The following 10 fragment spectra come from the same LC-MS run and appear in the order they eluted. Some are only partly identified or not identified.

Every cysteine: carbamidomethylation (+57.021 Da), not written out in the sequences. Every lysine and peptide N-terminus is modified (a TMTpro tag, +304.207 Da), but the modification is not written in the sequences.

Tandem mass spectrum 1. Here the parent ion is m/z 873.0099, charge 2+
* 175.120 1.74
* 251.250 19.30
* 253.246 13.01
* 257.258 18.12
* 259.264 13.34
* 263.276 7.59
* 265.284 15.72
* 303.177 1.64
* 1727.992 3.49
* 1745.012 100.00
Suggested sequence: SLGLYGKDQR
Match probability: 0.60
Also possible: other, 0.40
Precursor neutral mass: 1744.005 Da
Interpreted peaks: 175.120 = y1, 303.177 = y2, 1745.012 = precursor

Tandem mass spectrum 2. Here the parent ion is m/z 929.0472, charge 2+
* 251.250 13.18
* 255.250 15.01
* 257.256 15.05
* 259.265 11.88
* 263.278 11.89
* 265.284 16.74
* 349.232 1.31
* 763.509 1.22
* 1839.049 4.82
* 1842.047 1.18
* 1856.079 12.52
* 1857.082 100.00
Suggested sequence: FQSLNAEVGKR
Match probability: 0.60
Also possible: other, 0.40
Precursor neutral mass: 1856.080 Da
Interpreted peaks: 763.509 = y4, 1857.082 = precursor

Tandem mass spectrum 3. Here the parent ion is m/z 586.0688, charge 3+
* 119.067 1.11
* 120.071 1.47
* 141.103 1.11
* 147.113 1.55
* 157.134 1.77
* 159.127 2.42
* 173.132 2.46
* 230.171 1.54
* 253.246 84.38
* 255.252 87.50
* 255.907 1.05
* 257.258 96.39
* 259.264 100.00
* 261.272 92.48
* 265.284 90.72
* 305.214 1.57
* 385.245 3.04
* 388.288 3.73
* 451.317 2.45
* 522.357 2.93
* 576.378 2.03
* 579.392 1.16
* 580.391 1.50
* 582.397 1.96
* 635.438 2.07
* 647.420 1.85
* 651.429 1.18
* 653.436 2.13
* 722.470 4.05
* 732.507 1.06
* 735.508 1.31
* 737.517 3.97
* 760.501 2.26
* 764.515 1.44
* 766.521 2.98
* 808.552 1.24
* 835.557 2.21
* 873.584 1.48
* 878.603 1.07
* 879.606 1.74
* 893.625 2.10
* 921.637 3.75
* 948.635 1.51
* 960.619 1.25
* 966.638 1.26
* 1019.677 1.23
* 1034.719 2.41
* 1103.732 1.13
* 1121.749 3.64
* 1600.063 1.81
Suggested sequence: KALLSLAK
Match probability: 0.90
Calculated monoisotopic mass: 1755.1804 Da
Bonds covered: 7 of 7
Precursor neutral mass: 1755.185 Da
Interpreted peaks: 305.214 = whole tag, 451.317 = y1, 522.357 = y2, 580.391 = precursor-NH3+++, 635.438 = y3, 653.436 = b7++, 722.470 = y4, 737.517 = b1, 808.552 = b2, 835.557 = y5, 921.637 = b3, 948.635 = y6, 1019.677 = y7, 1034.719 = b4, 1103.732 = b5-H2O, 1121.749 = b5

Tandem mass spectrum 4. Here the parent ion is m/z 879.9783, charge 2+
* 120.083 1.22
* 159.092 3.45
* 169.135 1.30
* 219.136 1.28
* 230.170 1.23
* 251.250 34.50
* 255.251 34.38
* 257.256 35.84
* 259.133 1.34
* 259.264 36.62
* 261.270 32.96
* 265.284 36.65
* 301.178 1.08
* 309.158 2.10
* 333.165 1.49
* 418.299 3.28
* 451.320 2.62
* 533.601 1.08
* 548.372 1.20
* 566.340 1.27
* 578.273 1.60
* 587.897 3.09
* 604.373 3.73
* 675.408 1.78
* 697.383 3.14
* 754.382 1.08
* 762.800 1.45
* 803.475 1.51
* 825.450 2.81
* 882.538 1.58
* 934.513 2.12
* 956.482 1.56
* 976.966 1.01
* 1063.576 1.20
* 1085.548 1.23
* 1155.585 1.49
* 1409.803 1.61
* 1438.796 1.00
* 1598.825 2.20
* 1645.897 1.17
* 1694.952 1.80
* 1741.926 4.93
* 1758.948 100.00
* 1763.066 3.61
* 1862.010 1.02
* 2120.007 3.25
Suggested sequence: LWAQMQMDK
Match probability: 0.90
Calculated monoisotopic mass: 1757.9454 Da
Bonds covered: 8 of 8
Taxon: Cricetulus griseus
Precursor neutral mass: 1757.942 Da
Interpreted peaks: 159.092 = imm. W, 418.299 = b1, 451.320 = y1, 566.340 = y2, 604.373 = b2, 675.408 = b3, 697.383 = y3, 803.475 = b4, 825.450 = y4, 934.513 = b5, 956.482 = y5, 1155.585 = y7, 1758.948 = precursor

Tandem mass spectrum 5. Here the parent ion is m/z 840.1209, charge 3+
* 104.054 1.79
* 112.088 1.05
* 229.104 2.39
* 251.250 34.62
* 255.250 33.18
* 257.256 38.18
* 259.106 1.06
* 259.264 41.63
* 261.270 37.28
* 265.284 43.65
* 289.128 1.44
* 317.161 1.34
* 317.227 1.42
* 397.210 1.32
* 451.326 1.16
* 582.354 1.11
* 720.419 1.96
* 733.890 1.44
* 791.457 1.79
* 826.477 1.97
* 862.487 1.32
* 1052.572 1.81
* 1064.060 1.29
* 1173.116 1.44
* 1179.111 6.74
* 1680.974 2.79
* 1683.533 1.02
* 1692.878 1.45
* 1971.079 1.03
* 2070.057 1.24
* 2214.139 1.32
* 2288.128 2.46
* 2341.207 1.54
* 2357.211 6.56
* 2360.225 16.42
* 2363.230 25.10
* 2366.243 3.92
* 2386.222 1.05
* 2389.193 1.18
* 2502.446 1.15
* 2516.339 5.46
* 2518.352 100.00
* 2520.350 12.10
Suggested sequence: SGTGIAAMSVMRPEMIMK
Match probability: 0.90
Calculated monoisotopic mass: 2517.3437 Da
Bonds covered: 9 of 17
Precursor neutral mass: 2517.341 Da
Interpreted peaks: 104.054 = imm. M, 112.088 = imm. R-NH3, 451.326 = y1, 582.354 = y2, 720.419 = b5, 733.890 = b12++, 791.457 = b6, 826.477 = y4, 862.487 = b7, 1052.572 = y6, 1064.060 = y17++, 1692.878 = b14, 2070.057 = y16, 2518.352 = precursor

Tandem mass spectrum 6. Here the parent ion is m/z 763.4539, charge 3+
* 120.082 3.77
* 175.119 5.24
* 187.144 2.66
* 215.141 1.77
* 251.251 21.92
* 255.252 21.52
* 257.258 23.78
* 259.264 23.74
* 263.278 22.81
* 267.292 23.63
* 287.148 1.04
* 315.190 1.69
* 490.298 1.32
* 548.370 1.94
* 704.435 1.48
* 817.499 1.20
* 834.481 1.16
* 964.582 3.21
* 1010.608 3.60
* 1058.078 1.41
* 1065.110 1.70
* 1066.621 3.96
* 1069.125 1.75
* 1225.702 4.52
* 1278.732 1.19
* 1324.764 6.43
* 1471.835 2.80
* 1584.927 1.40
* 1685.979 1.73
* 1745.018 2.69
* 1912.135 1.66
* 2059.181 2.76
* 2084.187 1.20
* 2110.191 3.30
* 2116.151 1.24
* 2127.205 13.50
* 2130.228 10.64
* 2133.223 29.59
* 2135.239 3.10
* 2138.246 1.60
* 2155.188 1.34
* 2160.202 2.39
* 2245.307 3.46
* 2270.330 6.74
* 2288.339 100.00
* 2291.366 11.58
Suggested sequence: KGTDTNVFITILTTR
Match probability: 0.90
Calculated monoisotopic mass: 2287.3397 Da
Bonds covered: 9 of 14
Precursor neutral mass: 2287.340 Da
Interpreted peaks: 120.082 = imm. F, 175.119 = y1, 490.298 = y4, 704.435 = y6, 817.499 = y7, 834.481 = b10-H2O++, 964.582 = y8, 1010.608 = b4, 1225.702 = b6, 1278.732 = y11, 1324.764 = b7, 1471.835 = b8, 1584.927 = b9, 1685.979 = b10, 1912.135 = b12, 2288.339 = precursor

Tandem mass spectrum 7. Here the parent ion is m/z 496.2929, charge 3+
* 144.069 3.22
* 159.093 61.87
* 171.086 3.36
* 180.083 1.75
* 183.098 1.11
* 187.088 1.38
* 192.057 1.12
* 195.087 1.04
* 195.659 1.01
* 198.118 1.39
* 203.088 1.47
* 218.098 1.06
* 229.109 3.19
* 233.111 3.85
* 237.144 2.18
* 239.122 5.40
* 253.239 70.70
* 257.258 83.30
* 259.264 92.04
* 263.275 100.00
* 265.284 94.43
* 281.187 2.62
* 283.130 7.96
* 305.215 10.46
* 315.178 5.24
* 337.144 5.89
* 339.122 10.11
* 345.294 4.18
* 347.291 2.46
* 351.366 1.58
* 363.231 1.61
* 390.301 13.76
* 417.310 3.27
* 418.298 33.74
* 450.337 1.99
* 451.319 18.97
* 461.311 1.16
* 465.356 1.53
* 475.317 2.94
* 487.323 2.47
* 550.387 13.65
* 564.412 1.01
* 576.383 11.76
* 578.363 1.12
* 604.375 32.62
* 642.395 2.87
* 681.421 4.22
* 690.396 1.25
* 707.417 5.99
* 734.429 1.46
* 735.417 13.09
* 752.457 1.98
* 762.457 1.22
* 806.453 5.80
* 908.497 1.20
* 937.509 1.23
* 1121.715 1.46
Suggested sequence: IWMAMVK
Match probability: 0.90
Calculated monoisotopic mass: 1485.8697 Da
Bonds covered: 6 of 6
Taxon: Cricetulus griseus
Precursor neutral mass: 1485.857 Da
Interpreted peaks: 159.093 = imm. W, 305.215 = whole tag, 390.301 = a1, 418.298 = b1, 451.319 = y1, 550.387 = y2, 576.383 = a2, 604.375 = b2, 681.421 = y3, 707.417 = a3, 735.417 = b3, 752.457 = y4, 806.453 = b4

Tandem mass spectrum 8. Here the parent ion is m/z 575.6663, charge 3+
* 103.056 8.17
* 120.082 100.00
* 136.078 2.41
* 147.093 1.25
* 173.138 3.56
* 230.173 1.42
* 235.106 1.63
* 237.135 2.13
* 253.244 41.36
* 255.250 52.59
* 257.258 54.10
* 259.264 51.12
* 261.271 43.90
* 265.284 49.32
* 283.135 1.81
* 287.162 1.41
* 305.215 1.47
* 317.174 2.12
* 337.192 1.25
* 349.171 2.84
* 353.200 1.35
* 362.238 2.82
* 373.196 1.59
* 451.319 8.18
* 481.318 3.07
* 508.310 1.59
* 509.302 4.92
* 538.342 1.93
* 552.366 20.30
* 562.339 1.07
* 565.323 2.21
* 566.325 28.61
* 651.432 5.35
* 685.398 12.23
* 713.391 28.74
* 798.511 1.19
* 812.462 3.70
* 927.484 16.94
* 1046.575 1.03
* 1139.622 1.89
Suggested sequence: GFGFVDFVTK
Match probability: 0.99
Calculated monoisotopic mass: 1723.9794 Da
Bonds covered: 9 of 9
Precursor neutral mass: 1723.977 Da
Interpreted peaks: 120.082 = imm. F, 305.215 = whole tag, 362.238 = b1, 451.319 = y1, 509.302 = b2, 552.366 = y2, 566.325 = b3, 651.432 = y3, 685.398 = a4, 713.391 = b4, 798.511 = y4, 812.462 = b5, 927.484 = b6

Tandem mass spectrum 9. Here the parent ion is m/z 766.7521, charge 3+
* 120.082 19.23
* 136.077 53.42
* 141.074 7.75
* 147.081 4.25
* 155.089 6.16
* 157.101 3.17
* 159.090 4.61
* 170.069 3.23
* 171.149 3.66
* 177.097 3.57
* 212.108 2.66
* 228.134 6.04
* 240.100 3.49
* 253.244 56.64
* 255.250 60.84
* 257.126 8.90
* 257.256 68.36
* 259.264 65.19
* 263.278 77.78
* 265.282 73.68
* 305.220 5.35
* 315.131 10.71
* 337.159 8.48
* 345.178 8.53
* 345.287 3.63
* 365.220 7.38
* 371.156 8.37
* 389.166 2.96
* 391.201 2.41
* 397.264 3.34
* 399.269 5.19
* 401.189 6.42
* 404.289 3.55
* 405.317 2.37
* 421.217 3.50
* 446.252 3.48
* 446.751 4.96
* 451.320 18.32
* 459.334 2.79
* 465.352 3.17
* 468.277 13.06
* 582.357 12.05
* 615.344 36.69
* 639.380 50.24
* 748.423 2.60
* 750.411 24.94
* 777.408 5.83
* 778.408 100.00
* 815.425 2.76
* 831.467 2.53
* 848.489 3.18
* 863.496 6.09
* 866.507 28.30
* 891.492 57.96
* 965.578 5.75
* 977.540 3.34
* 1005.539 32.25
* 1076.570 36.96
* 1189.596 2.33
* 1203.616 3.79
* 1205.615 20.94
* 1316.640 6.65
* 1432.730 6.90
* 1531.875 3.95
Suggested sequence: YFYINAEQVVQGMK
Match probability: 0.99
Calculated monoisotopic mass: 2297.2375 Da
Bonds covered: 12 of 13
Taxon: Cricetulus griseus
Precursor neutral mass: 2297.234 Da
Interpreted peaks: 120.082 = imm. F, 136.077 = imm. Y, 228.134 = int(IN), 315.131 = int(NAE), 451.320 = y1, 468.277 = b1, 582.357 = y2, 615.344 = b2, 639.380 = y3, 750.411 = a3, 778.408 = b3, 863.496 = a4, 866.507 = y5, 891.492 = b4, 965.578 = y6, 977.540 = a5, 1005.539 = b5, 1076.570 = b6, 1205.615 = b7, 1316.640 = b8-NH3, 1432.730 = b9

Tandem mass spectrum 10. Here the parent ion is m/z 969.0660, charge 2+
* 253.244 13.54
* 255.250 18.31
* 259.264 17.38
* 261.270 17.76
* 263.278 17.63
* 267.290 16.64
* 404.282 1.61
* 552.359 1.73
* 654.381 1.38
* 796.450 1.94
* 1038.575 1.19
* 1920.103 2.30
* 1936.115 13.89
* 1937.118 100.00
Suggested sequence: VYSAALESFLTK
Match probability: 0.90
Calculated monoisotopic mass: 1936.1167 Da
Bonds covered: 4 of 11
Precursor neutral mass: 1936.117 Da
Interpreted peaks: 404.282 = b1, 654.381 = b3, 796.450 = b5, 1038.575 = b7, 1937.118 = precursor

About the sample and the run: organism=Cricetulus griseus. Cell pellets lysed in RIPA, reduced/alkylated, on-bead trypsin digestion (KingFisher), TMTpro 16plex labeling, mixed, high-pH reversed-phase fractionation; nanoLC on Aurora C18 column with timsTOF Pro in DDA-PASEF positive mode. Recorded for this sample: run type: fraction series; strain: CHO-K1 GS; material: cells; extract: tryptic peptides, high pH reversed-phase fraction; fraction: fraction 4. The digesting enzyme was trypsin. Instrument | timsTOF Pro.